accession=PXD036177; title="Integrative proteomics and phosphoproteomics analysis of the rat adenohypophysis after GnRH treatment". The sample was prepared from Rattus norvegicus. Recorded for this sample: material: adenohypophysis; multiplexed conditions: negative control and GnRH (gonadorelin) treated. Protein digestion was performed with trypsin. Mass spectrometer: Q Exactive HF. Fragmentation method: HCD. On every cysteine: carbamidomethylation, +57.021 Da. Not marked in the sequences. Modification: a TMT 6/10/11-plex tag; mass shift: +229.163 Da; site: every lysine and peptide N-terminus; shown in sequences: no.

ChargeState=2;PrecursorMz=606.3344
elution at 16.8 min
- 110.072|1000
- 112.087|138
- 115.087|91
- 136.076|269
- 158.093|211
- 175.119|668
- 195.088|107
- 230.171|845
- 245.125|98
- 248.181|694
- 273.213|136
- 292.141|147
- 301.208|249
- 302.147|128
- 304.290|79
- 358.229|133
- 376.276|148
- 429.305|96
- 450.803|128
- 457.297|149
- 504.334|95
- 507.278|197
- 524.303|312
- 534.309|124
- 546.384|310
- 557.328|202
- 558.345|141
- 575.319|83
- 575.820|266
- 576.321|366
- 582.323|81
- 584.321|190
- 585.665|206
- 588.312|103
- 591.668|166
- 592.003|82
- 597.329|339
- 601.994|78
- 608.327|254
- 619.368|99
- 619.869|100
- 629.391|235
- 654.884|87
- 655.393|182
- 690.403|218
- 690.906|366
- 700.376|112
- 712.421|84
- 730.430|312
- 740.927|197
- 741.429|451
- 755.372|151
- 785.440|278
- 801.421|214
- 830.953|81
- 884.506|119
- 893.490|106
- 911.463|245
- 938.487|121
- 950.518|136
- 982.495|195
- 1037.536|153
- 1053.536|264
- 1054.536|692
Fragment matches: {"175.12": "y(1)", "292.14": "y(5)^2+", "755.37": "y(7)", "911.46": "y(9)", "301.21": "b(1)", "358.23": "b(2)", "457.30": "b(3)", "558.35": "b(4)", "629.39": "b(5)", "730.43": "b(6)", "893.49": "b(7)", "950.52": "b(8)", "1037.54": "b(9)", "158.09": "y(1)-NH3", "245.13": "y(2)-NH3", "302.15": "y(3)-NH3", "712.42": "b(6)-H2O", "273.21": "a(1)", "429.31": "a(3)", "597.33": "precursor-H2O^2+", "112.09": "immonium R-NH3", "136.08": "immonium Y", "230.17": "cleaved tag"}
Putative peptide: AGVTATYGSR
Probability correct: 99%
Molecular formula: C49[13C]4H87N14[15N]O17
Precursor error: +2.8 ppm
Backbone bonds with an ion: 9 of 9
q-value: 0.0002
Observed mass: 1210.654 Da